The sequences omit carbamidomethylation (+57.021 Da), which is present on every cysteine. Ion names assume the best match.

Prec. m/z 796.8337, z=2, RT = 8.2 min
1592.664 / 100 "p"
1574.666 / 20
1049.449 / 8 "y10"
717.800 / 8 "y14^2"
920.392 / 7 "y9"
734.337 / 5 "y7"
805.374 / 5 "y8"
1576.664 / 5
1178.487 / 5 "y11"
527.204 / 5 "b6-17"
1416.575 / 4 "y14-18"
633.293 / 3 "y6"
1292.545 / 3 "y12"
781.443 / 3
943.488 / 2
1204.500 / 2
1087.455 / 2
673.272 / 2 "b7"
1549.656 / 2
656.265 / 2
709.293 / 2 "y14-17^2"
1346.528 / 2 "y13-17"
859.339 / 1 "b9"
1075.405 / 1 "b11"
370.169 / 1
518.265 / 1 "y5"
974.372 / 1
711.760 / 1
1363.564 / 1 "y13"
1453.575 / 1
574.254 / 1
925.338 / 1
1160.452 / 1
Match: SAAANEEDATDGASQR - 99%
PTMs: none
Monoisotopic mass: 1591.6710 Da
Precursor error: -11.4 ppm
Intensity explained: 78%
Protein match: K Homology domain-containing protein (PDIGIT_LOCUS5230, A0A9W4XKT4)
Protein positions: 837-852
Taxon: Periconia digitata

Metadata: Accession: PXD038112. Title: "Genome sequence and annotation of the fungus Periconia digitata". This sample is of Periconia digitata origin. Mycelium ground in liquid nitrogen, sequential Tris/NaCl/urea/guanidine extraction, reduction, alkylation, trypsin digestion, C18 cleanup; nanoUHPLC timsTOF Pro PASEF DDA, Aurora C18 column, 57 min gradient. Recorded for this sample: strain: Y3 (CNCM I-4278); material: mycelium. The protease here was trypsin. These spectra were measured on timsTOF Pro.